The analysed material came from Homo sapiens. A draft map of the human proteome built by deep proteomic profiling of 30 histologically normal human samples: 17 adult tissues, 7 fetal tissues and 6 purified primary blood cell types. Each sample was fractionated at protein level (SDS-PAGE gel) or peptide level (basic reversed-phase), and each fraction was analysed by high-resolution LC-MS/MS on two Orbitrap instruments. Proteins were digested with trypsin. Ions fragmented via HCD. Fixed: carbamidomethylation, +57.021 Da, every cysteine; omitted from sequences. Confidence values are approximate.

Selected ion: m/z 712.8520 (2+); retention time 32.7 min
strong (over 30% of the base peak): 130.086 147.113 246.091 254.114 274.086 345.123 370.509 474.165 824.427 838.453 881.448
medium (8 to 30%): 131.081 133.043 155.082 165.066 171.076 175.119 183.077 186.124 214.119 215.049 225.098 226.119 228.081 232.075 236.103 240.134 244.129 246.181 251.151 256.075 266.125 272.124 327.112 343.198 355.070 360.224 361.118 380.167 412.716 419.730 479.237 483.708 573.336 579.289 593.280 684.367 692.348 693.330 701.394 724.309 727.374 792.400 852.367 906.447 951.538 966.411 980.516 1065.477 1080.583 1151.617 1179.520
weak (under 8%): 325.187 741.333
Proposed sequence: (ac)-ACAELHQNVNVK
How sure: almost certain, 99%
Modified residues: acetylation on the N-terminus; Chemical formula: C59H97N19O20S; Calculated mass: 1423.6878 Da; Share of listed intensity explained: 54%; From protein: Vacuolar protein sorting-associated protein 35 (VPS35, Q96QK1); Location: 285-296; Observed mass: 1423.689 Da
Matched peaks: 147.113: y1, 246.181: y2, 360.224: y3, 573.336: y5, 701.394: y6, 838.453: y7, 419.730: y7++, 951.538: y8, 1080.583: y9, 1151.617: y10, 274.086: b2, 345.123: b3, 474.165: b4, 724.309: b6, 852.367: b7, 966.411: b8, 483.708: b8++, 1065.477: b9, 1179.520: b10, 130.086: y1-NH3, 343.198: y3-NH3, 684.367: y6-NH3, 256.075: b2-H2O, 327.112: b3-H2O, 246.091: a2, 186.124: int. NV-CO, 214.119: int. NV, 232.075: int. CA, 251.151: int. LH, 266.125: int. HQ, 361.118: int. CAE, 380.167: int. HQN, 479.237: int. HQNV, 133.043: C(cam) immonium